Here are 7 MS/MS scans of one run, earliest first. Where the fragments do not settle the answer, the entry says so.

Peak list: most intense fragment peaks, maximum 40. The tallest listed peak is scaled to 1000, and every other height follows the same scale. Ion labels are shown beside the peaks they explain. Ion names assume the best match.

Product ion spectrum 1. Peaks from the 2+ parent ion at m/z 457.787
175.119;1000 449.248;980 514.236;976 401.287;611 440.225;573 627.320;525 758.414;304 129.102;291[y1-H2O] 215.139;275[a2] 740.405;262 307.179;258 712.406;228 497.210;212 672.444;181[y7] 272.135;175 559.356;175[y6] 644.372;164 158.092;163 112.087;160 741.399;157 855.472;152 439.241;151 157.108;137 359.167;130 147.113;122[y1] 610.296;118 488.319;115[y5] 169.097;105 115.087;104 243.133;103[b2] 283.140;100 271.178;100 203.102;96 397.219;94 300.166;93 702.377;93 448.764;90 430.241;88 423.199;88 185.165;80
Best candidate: EILAAAKAK
Confidence: good
Monoisotopic mass: 913.5597 Da
Intensity explained: 13%
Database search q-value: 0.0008
Species: Akkermansia muciniphila

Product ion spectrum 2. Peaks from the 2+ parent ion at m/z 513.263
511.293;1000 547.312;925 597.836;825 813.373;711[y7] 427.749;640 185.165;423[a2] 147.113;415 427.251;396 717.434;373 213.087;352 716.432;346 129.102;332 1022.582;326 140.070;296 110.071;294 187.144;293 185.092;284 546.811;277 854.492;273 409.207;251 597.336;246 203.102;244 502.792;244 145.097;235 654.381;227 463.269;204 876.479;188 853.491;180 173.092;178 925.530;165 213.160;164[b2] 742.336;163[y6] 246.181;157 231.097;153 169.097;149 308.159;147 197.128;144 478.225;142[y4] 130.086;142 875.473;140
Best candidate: IVATYSSER
Confidence: good
Monoisotopic mass: 1024.5189 Da
Intensity explained: 13%
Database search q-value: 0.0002
Species: Akkermansia muciniphila

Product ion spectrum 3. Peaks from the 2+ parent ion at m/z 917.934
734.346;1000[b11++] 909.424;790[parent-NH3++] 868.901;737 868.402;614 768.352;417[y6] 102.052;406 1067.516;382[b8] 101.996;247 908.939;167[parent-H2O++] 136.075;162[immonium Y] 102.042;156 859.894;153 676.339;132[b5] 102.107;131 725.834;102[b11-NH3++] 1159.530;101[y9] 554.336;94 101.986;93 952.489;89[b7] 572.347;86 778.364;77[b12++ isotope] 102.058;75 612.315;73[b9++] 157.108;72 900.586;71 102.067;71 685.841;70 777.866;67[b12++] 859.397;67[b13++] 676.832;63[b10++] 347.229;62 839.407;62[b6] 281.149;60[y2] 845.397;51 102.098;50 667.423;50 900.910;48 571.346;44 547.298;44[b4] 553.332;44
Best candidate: RYVQEYLDREDSYV
Confidence: firm
Monoisotopic mass: 1833.8533 Da
Intensity explained: 53%
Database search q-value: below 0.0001
Species: Akkermansia muciniphila

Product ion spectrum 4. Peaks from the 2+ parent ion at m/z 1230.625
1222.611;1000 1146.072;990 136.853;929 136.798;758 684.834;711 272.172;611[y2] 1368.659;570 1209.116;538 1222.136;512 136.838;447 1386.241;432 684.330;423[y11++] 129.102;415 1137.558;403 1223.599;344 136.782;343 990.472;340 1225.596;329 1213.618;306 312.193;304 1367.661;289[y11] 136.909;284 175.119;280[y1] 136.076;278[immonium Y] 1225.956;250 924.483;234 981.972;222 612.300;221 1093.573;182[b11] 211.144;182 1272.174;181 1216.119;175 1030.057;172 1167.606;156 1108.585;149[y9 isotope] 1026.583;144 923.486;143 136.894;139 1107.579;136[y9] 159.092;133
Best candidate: AVPLTPGQTLDMEAYRNMLSPR
Confidence: tentative

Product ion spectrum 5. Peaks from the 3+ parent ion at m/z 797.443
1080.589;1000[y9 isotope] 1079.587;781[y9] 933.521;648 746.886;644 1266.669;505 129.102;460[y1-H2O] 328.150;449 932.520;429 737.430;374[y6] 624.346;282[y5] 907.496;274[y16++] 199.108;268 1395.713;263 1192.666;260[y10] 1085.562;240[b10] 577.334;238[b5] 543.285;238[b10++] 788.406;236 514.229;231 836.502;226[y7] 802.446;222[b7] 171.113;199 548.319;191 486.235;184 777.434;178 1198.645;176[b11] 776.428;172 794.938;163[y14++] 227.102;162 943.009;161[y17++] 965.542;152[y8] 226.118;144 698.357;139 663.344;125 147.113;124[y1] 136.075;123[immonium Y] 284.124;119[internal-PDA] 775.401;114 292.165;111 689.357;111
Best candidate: LTYKAPQPDAIINEVIFSSRK
Confidence: firm
Monoisotopic mass: 2389.3005 Da
Intensity explained: 51%
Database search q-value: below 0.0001
Species: Akkermansia muciniphila
Looks chimeric with: TPEWFGVIDSWKK (2+, m/z 796.91): 199.108 [b2], 328.150 [b3], 514.229 [b4], 548.319 [y4], 663.344 [y5], 776.428 [y6], 932.520 [y8]

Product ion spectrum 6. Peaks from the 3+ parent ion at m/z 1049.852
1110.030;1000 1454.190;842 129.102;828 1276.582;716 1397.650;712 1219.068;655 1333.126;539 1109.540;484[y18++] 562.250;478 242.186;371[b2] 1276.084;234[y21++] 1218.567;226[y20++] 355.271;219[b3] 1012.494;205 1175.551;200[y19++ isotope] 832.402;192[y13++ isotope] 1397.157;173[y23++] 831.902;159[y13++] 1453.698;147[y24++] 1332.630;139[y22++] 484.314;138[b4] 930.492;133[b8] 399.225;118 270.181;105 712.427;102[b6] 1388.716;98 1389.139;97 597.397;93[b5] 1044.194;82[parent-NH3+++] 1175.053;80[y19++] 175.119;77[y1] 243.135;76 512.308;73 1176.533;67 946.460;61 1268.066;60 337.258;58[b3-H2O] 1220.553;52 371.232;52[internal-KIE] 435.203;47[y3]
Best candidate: LKIELDSMPTEIDQIEREAMQLEMER
Confidence: good
Monoisotopic mass: 3146.5298 Da
Intensity explained: 33%
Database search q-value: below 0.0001
Species: Akkermansia muciniphila

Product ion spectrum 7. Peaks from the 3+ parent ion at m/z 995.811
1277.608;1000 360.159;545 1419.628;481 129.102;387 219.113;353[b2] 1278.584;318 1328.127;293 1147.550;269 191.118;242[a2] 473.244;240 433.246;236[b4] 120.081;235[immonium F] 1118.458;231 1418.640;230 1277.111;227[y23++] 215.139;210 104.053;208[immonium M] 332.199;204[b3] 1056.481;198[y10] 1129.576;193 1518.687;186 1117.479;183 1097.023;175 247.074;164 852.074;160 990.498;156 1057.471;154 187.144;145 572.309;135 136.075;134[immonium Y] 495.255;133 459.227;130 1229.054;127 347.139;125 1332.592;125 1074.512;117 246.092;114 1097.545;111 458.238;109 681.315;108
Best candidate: AFITPYTGIEFMTSELKGFSESGPYGR
Confidence: tentative

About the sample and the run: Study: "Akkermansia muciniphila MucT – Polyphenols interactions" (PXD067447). Biological source: Akkermansia muciniphila ATCC BAA-835. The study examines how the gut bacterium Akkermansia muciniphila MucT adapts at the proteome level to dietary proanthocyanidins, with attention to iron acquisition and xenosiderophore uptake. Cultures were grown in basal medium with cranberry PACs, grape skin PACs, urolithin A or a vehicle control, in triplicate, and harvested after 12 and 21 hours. Recorded for this sample: strain: MucT (ATCC BAA-835); material: cells; medium: basal medium; treatment: vehicle control; time: 21 h. Peptides were generated by digestion with trypsin. The spectra come from Orbitrap Exploris 480, and fragmentation was by HCD.